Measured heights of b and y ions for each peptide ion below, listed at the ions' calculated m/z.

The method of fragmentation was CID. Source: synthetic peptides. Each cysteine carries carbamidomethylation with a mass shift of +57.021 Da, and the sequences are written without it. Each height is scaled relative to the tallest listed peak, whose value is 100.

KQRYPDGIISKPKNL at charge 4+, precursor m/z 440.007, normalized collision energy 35
132.102	3% y1
200.467	1% y5+++
229.478	5% y6+++
236.150	17% y4++
246.145	4% y2
288.666	1% b4++
300.197	2% y5++
323.875	2% y9+++
337.193	2% b5++
343.713	5% y6++
357.870	4% b9+++
374.240	8% y3
386.880	7% b10+++
394.706	21% b6++
400.255	6% y7++
413.262	4% b3
423.217	6% b7++
448.922	3% y12+++
456.797	2% y8++
461.930	1% b12+++
471.293	100% y4
479.759	55% b8++
485.308	8% y9++
500.956	6% y13+++
504.628	43% b13+++
536.301	69% b9++
542.822	72% y10++
543.642	96% y14+++
576.325	2% b4
579.817	29% b10++
591.348	4% y11++
599.388	4% y5
643.864	7% b11++
673.378	2% b5
686.420	15% y6
692.391	3% b12++
750.930	1% y13++
788.405	2% b6
799.504	4% y7
958.510	1% b8

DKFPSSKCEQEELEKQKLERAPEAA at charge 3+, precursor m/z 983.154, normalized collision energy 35
387.187	2% y4
391.198	6% b3
614.326	5% y6
620.854	3% y11++
668.796	1% b11++
741.917	2% y13++
743.368	5% y7
790.409	1% b7
806.439	3% y14++
854.380	4% b14++
856.452	9% y8
870.960	1% y15++
918.428	4% b15++
934.989	2% y16++
950.440	7% b8
999.511	2% y17++
1046.504	5% b17++
1079.483	9% b9
1103.046	1% b18++
1112.606	6% y10
1143.573	5% y19++
1167.568	6% b19++
1187.089	6% y20++
1230.605	8% y21++
1240.701	3% y11
1245.618	4% b20++
1279.132	100% y22++
1281.137	16% b21++
1336.584	2% b11
1352.666	10% y23++
1465.626	1% b12
1707.753	1% b14

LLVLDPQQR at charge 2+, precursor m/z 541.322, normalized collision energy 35
175.119	2% y1
227.175	45% b2
303.178	2% y2
322.162	2% y5++
326.244	49% b3
378.704	2% y6++
428.238	59% y7++
431.236	3% y3
439.328	25% b4
484.780	10% y8++
528.289	66% y4
554.355	24% b5
643.316	100% y5
651.408	1% b6
756.400	84% y6
779.466	2% b7
855.468	76% y7
907.525	6% b8
968.552	3% y8

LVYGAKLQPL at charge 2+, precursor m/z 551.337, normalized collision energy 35
213.160	15% b2
229.155	49% y2
357.213	2% y3
376.223	6% b3
433.245	3% b4
437.263	2% b8++
445.261	42% y8++
470.297	3% y4
485.790	8% b9++
494.795	8% y9++
504.282	7% b5
598.392	7% y5
632.377	3% b6
669.429	8% y6
726.451	21% y7
745.461	5% b7
873.519	100% b8
889.514	79% y8
988.583	1% y9

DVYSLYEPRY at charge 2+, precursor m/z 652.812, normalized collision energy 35
215.103	4% b2
338.182	2% y2
364.174	1% y5++
378.166	8% b3
420.716	2% y6++
435.235	60% y3
465.198	9% b4
545.764	31% y8++
562.275	8% b9++
564.278	45% y4
578.282	25% b5
595.298	5% y9++
727.341	100% y5
741.345	25% b6
840.425	12% y6
870.388	28% b7
927.457	21% y7
1090.520	10% y8
1123.542	3% b9

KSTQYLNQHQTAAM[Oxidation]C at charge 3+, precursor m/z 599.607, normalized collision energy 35
179.048	4% y1
326.084	6% y2
397.121	3% y3
468.158	1% y4
665.331	5% b11++
700.849	7% b12++
736.368	35% b13++
809.886	100% b14++

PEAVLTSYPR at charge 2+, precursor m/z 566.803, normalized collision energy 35
175.119	1% y1
227.103	29% b2
272.172	11% y2
298.140	39% b3
368.703	1% y6++
397.208	35% b4
435.235	17% y3
510.292	30% b5
522.267	31% y4
611.340	9% b6
623.315	77% y5
698.372	4% b7
736.399	100% y6
835.467	31% y7
861.435	3% b8
906.504	68% y8
1035.547	8% y9

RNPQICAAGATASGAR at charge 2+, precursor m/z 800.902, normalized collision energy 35
271.151	11% b2
303.178	5% y3
345.680	3% y8++
390.210	5% y4
456.229	5% b8++
461.247	8% y5
484.740	3% b9++
496.263	10% b4
520.259	5% b10++
553.275	5% y12++
562.294	8% y6
570.783	11% b11++
606.301	6% b12++
609.347	14% b5
617.304	2% y13++
633.331	8% y7
649.817	6% b13++
665.830	11% y14++
678.328	10% b14++
690.353	17% y8
713.846	6% b15++
722.852	14% y15++
761.390	29% y9
769.377	35% b6
832.427	14% y10
840.414	14% b7
911.452	27% b8
968.473	6% b9
992.458	24% y11
1039.510	25% b10
1105.542	36% y12
1140.558	13% b11
1211.595	21% b12
1233.600	2% y13
1298.627	14% b13
1330.653	100% y14
1355.648	5% b14
1426.686	40% b15
1444.696	44% y15

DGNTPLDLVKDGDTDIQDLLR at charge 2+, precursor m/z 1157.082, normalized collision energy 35
388.146	1% b4
401.287	9% y3
516.314	5% y4
573.293	2% y10++
584.796	1% b11++
598.283	2% b6
630.807	2% y11++
644.373	3% y5
670.820	2% b13++
694.854	4% y12++
713.310	5% b7
744.389	2% y13++
757.457	35% y6
778.857	1% b15++
800.931	15% y14++
826.394	4% b8
835.399	3% b16++
858.444	4% y15++
872.484	7% y7
899.429	15% b17++
914.986	5% y16++
925.463	9% b9
963.513	40% y17++
973.531	40% y8
1014.036	11% y18++
1053.557	11% b10
1071.058	11% y19++
1088.558	5% y9
1099.569	100% y20++
1145.580	36% y10
1168.584	8% b11
1225.606	7% b12
1260.607	41% y11
1340.633	22% b13
1388.702	38% y12
1441.681	5% b14
1487.770	22% y13
1556.708	13% b15
1600.854	25% y14
1669.792	2% b16
1715.881	3% y15
1797.850	4% b17
1828.965	1% y16
1912.877	8% b18
1926.018	3% y17

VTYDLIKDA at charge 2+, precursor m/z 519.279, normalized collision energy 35
201.123	28% b2
205.082	23% y2
333.177	45% y3
364.187	1% b3
417.242	3% b7++
419.221	14% y7++
446.261	33% y4
469.745	5% y8++
474.755	33% b8++
479.214	12% b4
559.345	18% y5
592.298	17% b5
674.372	27% y6
705.382	46% b6
833.477	23% b7
837.435	100% y7
938.483	12% y8
948.504	12% b8

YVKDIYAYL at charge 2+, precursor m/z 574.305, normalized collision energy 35
263.139	10% b2
295.165	35% y2
366.202	5% y3
391.234	4% b3
427.226	4% b7++
443.239	7% y7++
506.261	1% b4
508.758	100% b8++
529.266	16% y4
619.345	17% b5
757.377	3% y6
782.408	15% b6
853.445	73% b7
885.472	33% y7
1016.509	32% b8

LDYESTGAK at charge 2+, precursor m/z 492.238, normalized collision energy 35
229.118	31% b2
275.171	2% y3
376.219	3% y4
378.182	12% y7++
392.182	6% b3
463.251	21% y5
521.224	5% b4
592.294	19% y6
608.256	1% b5
755.357	100% y7
837.362	2% b8
870.384	14% y8

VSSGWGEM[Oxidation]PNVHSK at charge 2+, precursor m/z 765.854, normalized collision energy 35
234.145	8% y2
331.161	4% b4
371.204	22% y3
414.705	4% y7++
470.272	6% y4
507.737	4% y9++
517.241	22% b5
574.262	6% b6
584.315	6% y5
600.777	18% y10++
629.288	31% y11++
649.285	8% b12++
672.804	49% y12++
681.368	100% y6
692.801	16% b13++
703.305	22% b7
716.320	47% y13++
828.403	39% y7
850.340	22% b8
947.393	2% b9
957.446	22% y8
1014.467	88% y9
1061.436	8% b10
1160.504	24% b11
1200.547	6% y10
1257.568	6% y11
1297.563	27% b12
1344.600	4% y12
1384.595	4% b13